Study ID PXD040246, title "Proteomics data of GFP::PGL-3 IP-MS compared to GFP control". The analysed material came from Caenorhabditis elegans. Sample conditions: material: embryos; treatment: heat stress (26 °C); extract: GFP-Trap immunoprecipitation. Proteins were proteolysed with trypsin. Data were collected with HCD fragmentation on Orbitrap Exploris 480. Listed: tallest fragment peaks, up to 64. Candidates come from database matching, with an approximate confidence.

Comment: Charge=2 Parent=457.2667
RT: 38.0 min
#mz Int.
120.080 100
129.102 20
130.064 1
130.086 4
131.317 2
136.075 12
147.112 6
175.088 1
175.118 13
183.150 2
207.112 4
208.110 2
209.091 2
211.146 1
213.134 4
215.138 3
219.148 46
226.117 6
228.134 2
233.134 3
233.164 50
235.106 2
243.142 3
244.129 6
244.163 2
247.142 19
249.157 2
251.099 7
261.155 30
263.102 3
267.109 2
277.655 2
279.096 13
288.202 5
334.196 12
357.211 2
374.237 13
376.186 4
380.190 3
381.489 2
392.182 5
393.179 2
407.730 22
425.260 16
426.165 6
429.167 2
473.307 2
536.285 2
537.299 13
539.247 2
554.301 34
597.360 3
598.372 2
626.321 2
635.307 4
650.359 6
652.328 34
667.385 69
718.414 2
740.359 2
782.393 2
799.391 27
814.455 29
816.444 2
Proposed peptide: VFLEHIR
Estimated confidence: confident
Modifications: none | Calculated mass: 912.5181 Da | Explained intensity: 54% | Backbone bonds with an ion: 6 of 6 | Precursor neutral mass: 912.519 Da
Interpreted peaks: 175.118 y1; 288.202 y2; 425.260 y3; 554.301 y4; 277.655 y4^2; 667.385 y5; 334.196 y5^2; 814.455 y6; 407.730 y6^2; 247.142 b2; 626.321 b5; 650.359 y5-17; 219.148 a2; 267.109 internal EH; 380.190 internal LEH; 120.080 imm F